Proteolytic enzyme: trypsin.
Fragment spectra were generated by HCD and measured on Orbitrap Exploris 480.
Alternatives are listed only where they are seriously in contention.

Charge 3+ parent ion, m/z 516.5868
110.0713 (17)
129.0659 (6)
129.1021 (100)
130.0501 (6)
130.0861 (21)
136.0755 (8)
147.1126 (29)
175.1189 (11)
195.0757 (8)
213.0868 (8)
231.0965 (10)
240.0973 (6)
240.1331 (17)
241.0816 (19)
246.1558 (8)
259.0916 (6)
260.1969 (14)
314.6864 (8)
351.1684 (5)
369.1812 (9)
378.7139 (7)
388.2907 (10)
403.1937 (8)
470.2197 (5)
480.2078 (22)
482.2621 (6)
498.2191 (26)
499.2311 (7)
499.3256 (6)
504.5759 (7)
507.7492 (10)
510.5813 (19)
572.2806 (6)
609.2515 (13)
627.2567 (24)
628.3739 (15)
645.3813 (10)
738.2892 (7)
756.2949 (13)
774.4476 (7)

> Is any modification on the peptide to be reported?
The answer is no.

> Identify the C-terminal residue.
The residue is lysine (K).

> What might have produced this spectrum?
{"EEKEEEEQEKLK": "confident"}

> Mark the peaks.
147.11 → y1
260.20 → y2
388.29 → y3
259.09 → b2
129.10 → y1-H2O
130.09 → y1-NH3
499.33 → y4-H2O
314.69 → y5-NH3++
378.71 → y6-H2O++
572.28 → y9-H2O++
241.08 → b2-H2O
369.18 → b3-H2O
498.22 → b4-H2O
627.26 → b5-H2O
756.29 → b6-H2O
231.10 → a2
510.58 → precursor-H2O+++

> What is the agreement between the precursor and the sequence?
Calculated m/z: 516.5860; error: +1.5 ppm.

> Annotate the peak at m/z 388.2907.
The identity of the m/z 388.2907 peak is y3: the last 3 residues (KLK), charge 1+.

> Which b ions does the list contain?
b2.

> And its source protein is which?
Caldesmon 1 (Cald1, E9QA15), residues 186 to 197.